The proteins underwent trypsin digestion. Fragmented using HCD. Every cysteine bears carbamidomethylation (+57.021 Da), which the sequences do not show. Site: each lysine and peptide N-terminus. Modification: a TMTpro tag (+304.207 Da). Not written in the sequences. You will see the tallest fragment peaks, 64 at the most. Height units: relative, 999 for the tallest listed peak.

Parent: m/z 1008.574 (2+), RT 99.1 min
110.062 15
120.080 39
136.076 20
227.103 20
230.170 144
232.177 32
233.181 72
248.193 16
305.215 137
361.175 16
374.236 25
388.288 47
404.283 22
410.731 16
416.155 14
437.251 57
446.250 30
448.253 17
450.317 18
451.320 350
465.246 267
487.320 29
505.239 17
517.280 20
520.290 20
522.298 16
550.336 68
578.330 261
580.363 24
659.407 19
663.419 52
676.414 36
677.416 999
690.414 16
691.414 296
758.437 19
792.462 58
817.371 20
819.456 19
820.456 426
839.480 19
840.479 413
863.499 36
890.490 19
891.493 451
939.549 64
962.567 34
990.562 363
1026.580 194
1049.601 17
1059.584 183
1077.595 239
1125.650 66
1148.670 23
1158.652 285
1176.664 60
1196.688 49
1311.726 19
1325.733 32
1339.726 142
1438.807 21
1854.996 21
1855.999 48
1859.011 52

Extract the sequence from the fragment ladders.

Precursor m/z 1008.574 at 2+ works out to 2015.133 Da neutral mass.

y-ion series, C-terminus onward, starting at 19.018 (water plus a proton):
y1 451.320: +432.302 = K(+304.21)
y2 580.363: +129.043 = E
y3 677.416: +97.053 = P
y4 840.479: +163.063 = Y
y5 939.549: +99.070 = V
y6 1026.580: +87.031 = S
y7 1125.650: +99.070 = V
y8 1196.688: +71.038 = A
y9 1325.733: +129.045 = E
y10 1438.807: +113.074 = L/I
Beyond the last y ion, up to the whole peptide (MH+): 577.33 = perhaps C(+57.02) + L/I, or S + W, after taking off the terminal +304.21 (order unknown)

Stepping through the b ions from the N-terminus, beginning from a proton (1.007):
b1 465.246: +464.239 = C(+57.02) with the terminal +304.21
b2 578.330: +113.084 = L/I
b3 691.414: +113.084 = L/I
b4 820.456: +129.042 = E
b5 891.493: +71.037 = A
b6 990.562: +99.069 = V
b7 1077.595: +87.033 = S
b8 1176.664: +99.069 = V
b9 1339.726: +163.062 = Y
Beyond the last b ion, up to the whole peptide (MH+, less water): 658.40 = residues not identified by this step

The matching peptide is CLLEAVSVYPEK; 2015.126 Da is its calculated mass. Telling L from I takes more than these masses.

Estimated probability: 99%
Peak assignments: 136.076 Imm-Y; 227.103 PE internal; 305.215 whole tag; 437.251 a(1); 451.320 y(1); 465.246 b(1); 550.336 a(2); 578.330 b(2); 580.363 y(2); 659.407 y(3)-H2O; 663.419 a(3); 677.416 y(3); 691.414 b(3); 792.462 a(4); 820.456 b(4); 840.479 y(4); 863.499 a(5); 891.493 b(5); 939.549 y(5); 962.567 a(6); 990.562 b(6); 1026.580 y(6); 1049.601 a(7); 1059.584 b(7)-H2O; 1077.595 b(7); 1125.650 y(7); 1148.670 a(8); 1158.652 b(8)-H2O; 1176.664 b(8); 1196.688 y(8); 1311.726 a(9); 1325.733 y(9); 1339.726 b(9); 1438.807 y(10)